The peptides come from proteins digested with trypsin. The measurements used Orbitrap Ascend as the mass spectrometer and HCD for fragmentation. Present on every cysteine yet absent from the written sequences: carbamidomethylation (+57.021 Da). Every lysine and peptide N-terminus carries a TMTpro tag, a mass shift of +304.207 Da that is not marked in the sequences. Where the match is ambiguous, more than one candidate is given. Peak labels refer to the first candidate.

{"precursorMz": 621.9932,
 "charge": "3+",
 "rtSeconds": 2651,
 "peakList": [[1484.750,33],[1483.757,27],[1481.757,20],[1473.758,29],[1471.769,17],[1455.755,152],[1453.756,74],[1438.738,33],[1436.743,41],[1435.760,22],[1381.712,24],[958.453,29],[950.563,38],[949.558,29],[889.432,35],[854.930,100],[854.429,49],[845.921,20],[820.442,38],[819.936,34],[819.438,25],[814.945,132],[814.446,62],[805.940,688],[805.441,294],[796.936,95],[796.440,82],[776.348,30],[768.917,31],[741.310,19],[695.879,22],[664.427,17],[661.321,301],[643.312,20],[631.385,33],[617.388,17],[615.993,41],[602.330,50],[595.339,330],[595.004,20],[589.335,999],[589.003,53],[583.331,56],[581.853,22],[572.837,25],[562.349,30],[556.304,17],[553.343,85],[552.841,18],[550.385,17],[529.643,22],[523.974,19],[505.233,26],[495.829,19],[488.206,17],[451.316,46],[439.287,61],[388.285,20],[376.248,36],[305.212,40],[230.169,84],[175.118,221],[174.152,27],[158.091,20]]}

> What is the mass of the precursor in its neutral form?
With 1.00728 as the proton mass, (m/z − 1.00728) × 3 = 1862.958 Da.

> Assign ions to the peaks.
175.12: y_1 +R
505.23: y_4 +TND
661.32: y_6 +GV
776.35: y_7 +D
889.43: y_8 +L
376.25: b_1 +A
602.33: b_5^2
158.09: y_1-17
488.21: y_4-17
643.31: y_6-18
958.45: y_9-98
695.88: y_10-98^2
439.29: b_3-98^2
495.83: b_4-98^2
553.34: b_5-98^2
581.85: b_6-98^2
631.39: b_7-98^2
796.44: b_10-98^2
589.34: p-98^3
615.99: p-18^3
305.21: cleaved tag
796.94: b_10-98^2 13C

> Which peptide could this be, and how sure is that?
#1 AKS[Phospho]LDGVTNDR (0.99)

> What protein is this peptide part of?
7-dehydrocholesterol reductase (DHCR7, Q9UBM7, Homo sapiens), residues 12 to 22.

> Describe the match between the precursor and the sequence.
m/z calculated: 621.9989. Resulting error: -9.1 ppm.

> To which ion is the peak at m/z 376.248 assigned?
m/z 376.248 is identified as b_1, representing the first residue (A), charge 1+.

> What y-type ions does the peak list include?
y1, y4, y6, y7 and y8.